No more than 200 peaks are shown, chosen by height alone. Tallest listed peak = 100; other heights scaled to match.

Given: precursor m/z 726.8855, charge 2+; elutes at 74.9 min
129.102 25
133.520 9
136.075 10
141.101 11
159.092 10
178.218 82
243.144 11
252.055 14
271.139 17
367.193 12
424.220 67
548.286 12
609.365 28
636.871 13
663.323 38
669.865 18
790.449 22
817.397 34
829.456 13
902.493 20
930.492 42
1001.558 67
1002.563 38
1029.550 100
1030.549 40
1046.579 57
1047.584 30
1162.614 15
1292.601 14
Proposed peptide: DRPFFPGLVK(gg)Y
Posterior probability: 80%
Assigned peaks: 424.220 y2 | 790.449 y6 | 663.323 b5 | 817.397 b7 | 930.492 b8 | 1029.550 b9 | 902.493 a8 | 1001.558 a9 | 136.075 immonium Y | 1002.563 a9 isotope | 1030.549 b9 isotope

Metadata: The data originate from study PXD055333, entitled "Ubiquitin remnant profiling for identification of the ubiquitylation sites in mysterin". The biological material was derived from Homo sapiens. Experimental condition: strain: HEK293T; material: cells; genotype: mysterin RING finger and RZ finger mutant (H4014N/H4509A) overexpression; extract: K-ε-GG ubiquitin remnant peptide enrichment. Digestion of the proteins employed trypsin. The measurements used Orbitrap Fusion Lumos as the mass spectrometer and HCD for fragmentation.